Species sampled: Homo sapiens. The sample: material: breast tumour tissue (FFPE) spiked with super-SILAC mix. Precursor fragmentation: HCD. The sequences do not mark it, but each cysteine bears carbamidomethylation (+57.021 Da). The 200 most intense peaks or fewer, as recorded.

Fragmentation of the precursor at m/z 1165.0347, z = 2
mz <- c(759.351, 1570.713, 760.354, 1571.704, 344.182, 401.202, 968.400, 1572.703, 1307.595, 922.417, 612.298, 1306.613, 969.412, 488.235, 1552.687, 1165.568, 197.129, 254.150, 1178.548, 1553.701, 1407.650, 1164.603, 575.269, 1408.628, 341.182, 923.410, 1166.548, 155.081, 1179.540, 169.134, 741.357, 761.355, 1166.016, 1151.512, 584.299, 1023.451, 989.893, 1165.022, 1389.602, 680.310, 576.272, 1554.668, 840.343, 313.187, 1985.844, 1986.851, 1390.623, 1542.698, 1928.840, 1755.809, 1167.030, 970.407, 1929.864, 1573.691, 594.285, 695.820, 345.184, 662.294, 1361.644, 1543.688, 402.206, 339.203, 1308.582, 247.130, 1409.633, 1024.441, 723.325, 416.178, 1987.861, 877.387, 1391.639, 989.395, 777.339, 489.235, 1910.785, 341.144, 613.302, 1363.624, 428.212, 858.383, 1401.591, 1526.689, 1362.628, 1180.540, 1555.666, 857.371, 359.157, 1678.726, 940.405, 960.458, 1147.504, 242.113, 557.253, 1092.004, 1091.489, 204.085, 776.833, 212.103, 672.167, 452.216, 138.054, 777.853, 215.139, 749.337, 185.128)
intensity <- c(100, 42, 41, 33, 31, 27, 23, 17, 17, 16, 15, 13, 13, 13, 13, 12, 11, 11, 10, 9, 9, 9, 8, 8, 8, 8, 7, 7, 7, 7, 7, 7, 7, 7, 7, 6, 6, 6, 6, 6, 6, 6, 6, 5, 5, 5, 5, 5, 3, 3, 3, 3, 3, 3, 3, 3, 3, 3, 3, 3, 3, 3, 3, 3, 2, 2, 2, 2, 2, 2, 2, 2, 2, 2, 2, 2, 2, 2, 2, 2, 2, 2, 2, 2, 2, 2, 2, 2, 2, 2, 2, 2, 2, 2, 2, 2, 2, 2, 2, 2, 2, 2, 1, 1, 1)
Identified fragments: 155.081 is internal GP, 169.134 is internal PV-CO, 197.129 is internal PV, 242.113 is internal SGP, 247.130 is y2, 254.150 is internal GPV, 339.203 is internal QPL, 341.182 is internal SGPV, 344.182 is y3, 345.184 is y3 M+1, 359.157 is internal PSSS, 401.202 is y4, 402.206 is y4 M+1, 416.178 is internal PSSSG, 488.235 is y5, 489.235 is y5 M+1, 557.253 is y6-H2O, 575.269 is y6, 576.272 is y6 M+1, 662.294 is y7, 680.310 is b6, 695.820 is b12-NH3 2+, 759.351 is y8, 760.354 is y8 M+1, 761.355 is y8 M+2, 777.339 is b13-NH3 2+, 840.343 is b7, 922.417 is y9, 940.405 is a8, 968.400 is b8, 1023.451 is y10, 1091.489 is b20 2+, 1151.512 is y11, 1165.022 is parent 2+, 1178.548 is b10, 1306.613 is b11, 1361.644 is y13, 1390.623 is b12-NH3, 1407.650 is b12, 1552.687 is b13-H2O, 1553.701 is b13-H2O M+1, 1570.713 is b13, 1571.704 is b13 M+1, 1572.703 is b13 M+2, 1928.840 is b17, 1985.844 is b18, 1986.851 is b18 M+1, 1987.861 is b18 M+2
Assignment: GIGEWHCQPLQTYPSSSGPVE
Posterior probability: 99%
Formula: C102H149N27O34S
Monoisotopic mass: 2328.0481 Da
Precursor error: +2.9 ppm
Protein: Fibronectin (FN1, P02751)
Location: 593-613
Protein's organism: Homo sapiens